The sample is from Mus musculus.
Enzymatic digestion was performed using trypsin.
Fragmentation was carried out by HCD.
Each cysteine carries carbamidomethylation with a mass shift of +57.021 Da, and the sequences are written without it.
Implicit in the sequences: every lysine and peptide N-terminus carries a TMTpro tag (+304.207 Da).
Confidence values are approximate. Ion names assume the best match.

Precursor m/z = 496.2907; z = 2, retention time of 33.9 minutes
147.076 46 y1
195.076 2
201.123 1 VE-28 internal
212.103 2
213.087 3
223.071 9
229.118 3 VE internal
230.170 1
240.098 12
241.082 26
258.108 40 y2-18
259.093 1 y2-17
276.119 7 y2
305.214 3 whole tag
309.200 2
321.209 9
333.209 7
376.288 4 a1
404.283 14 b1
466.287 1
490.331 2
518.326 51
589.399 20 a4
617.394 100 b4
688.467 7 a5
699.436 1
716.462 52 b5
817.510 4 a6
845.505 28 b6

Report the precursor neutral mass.
Neutral mass = 2 × (m/z − 1.00728) = 990.567 Da.

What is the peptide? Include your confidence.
{"VAAAVEQ": 0.95}

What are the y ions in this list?
y1 and y2.